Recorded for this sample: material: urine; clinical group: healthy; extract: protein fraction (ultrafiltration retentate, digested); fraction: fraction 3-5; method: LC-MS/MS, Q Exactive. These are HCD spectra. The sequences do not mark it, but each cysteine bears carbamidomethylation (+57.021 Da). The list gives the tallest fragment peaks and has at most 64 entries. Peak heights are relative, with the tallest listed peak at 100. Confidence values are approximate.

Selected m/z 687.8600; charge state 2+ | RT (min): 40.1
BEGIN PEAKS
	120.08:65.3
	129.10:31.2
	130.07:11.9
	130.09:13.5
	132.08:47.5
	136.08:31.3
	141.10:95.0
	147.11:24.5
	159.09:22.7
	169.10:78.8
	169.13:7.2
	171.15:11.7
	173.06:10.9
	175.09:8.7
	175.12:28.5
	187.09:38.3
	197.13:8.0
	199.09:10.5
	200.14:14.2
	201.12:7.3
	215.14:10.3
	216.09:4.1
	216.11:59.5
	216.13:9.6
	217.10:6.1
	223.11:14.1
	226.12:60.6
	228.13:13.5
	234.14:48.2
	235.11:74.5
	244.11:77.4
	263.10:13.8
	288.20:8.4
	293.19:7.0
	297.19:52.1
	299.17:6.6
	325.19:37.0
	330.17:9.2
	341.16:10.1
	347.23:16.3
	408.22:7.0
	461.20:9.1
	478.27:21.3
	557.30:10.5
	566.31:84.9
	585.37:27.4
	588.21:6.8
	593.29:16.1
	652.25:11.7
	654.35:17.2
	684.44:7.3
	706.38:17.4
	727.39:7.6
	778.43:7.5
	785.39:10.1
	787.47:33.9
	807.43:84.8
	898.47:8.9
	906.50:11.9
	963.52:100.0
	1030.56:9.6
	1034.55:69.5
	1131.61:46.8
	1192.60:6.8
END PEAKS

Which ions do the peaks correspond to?
147.11,y1
234.14,y2
347.23,y3
478.27,y4
593.29,y5
706.38,y6
807.43,y7
906.50,y8
963.52,y9
1034.55,y10
1131.61,y11
566.31,y11^2+
244.11,b2
341.16,b3
129.10,y1-18
130.09,y1-17
216.13,y2-18
557.30,y11-18^2+
216.11,a2
141.10,int(PA-28)
169.10,int(PA)
197.13,int(TL-18)
201.12,int(VT)
215.14,int(TL)
226.12,int(PAG)
228.13,int(AGV)
325.19,int(PAGV)
330.17,int(TLD)
461.20,int(TLDM)
159.09,imm(W)

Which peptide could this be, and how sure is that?
GWPAGVTLDMISK
Confidence in the match: 0.99